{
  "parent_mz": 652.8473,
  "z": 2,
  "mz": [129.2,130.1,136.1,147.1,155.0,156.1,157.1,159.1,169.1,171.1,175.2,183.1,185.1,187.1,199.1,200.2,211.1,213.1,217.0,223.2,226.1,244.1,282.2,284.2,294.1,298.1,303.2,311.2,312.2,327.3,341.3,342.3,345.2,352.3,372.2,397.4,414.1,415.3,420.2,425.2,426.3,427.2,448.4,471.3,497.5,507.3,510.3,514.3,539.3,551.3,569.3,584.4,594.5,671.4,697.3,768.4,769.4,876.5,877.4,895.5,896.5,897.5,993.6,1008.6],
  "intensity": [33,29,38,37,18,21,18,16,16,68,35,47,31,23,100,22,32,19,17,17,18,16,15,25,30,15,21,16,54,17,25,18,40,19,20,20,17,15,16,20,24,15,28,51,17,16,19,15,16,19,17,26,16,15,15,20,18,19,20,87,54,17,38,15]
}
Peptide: TPLPTIIGS[Phospho]PTK (fairly confident, 95%)
Formula: C56H98N13O20P; Calculated mass: 1303.6789 Da; Mass error: +0.9 ppm; Intensity explained: 40%; Cleavages seen: 6 of 11; Species: Mus musculus; Measured neutral mass: 1303.680 Da; Residues whose order the peaks leave open: T1-P2, P4-T5, G8-S9, P10-T11
Explained peaks:
m/z 147.1: y1
m/z 345.2: y3
m/z 569.3: y5
m/z 993.6: y9
m/z 497.5: y9(2+)
m/z 199.1: b2
m/z 312.2: b3
m/z 510.3: b5
m/z 129.2: y1-H2O
m/z 471.3: y5-H3PO4
m/z 551.3: y5-H2O
m/z 584.4: y6-H3PO4
m/z 895.5: y9-H3PO4
m/z 1008.6: y10-H3PO4
m/z 294.1: b3-H2O
m/z 171.1: a2
m/z 284.2: a3

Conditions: organism=Mus musculus. Measurements were performed with Orbitrap Fusion Lumos as the instrument. MS2 resolution: low (0.5 m/z tolerance).